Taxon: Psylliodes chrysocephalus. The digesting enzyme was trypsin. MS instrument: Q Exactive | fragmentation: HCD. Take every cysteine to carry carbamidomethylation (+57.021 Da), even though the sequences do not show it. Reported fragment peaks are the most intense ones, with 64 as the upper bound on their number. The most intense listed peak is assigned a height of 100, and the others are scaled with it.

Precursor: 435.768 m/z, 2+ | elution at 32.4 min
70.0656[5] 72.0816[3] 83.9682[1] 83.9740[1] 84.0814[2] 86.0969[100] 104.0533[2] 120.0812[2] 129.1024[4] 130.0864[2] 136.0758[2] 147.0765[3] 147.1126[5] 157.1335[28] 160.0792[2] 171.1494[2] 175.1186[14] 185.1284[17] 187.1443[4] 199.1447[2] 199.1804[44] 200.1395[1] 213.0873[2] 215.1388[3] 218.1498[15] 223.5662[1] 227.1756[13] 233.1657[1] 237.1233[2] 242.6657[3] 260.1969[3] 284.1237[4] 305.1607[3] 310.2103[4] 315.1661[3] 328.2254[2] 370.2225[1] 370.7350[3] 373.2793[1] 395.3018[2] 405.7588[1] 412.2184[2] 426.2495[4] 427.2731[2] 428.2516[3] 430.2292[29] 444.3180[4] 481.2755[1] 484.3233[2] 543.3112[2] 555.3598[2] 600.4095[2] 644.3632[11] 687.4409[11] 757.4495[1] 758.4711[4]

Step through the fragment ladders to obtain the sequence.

The precursor appears at m/z 435.768 with charge 2+; its neutral mass is 869.521 Da.

We read the y series from the C-terminus, starting from water plus a proton (19.018):
y1 147.1126: +128.0948 = K
y2 218.1498: +71.0372 = A
y4 430.2292: +212.0794 = possibly D + P (order not shown)
y5 543.3112: +113.0820 = L/I
y6 644.3632: +101.0520 = T
y7 757.4495: +113.0863 = L/I
Step from the final y ion to the whole peptide (MH+): 113.08 = L/I

The b ions, taken from the N-terminus, build up from a proton (1.007):
b2 227.1756: +226.1683 = tentatively L/I + L/I
b3 328.2254: +101.0498 = T

The steps fix LLTL[212.0794 Da]AK, where a mass stands for residues that they leave open. Any L could be I.

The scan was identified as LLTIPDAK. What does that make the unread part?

PD accounts for the 212.0794 gap (calc. 212.080).
The peptide's calculated mass is 869.522 Da.

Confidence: firm, 98%
Identified fragments: [(86.10, "imm L/I"), (199.18, "a2"), (430.23, "y4"), (218.15, "y2"), (227.18, "b2"), (644.36, "y6"), (147.11, "y1"), (70.07, "imm P"), (129.10, "y1-H2O"), (284.12, "int(PDA)"), (187.14, "int(LT-CO)"), (310.21, "b3-H2O"), (315.17, "y3-H2O"), (215.14, "int(LT)"), (130.09, "y1-NH3"), (328.23, "b3"), (412.22, "y4-H2O"), (84.08, "imm K-NH3"), (543.31, "y5"), (213.09, "int(PD)"), (757.45, "y7"), (370.22, "y7-H2O++"), (200.14, "y2-H2O")]
Likely also present: LASGVALLK, 2+, precursor 436.29. Ions: b2 185.13, y2 260.20, y3 373.28, b5 428.25, y4 444.32, y6 600.41, y7 687.44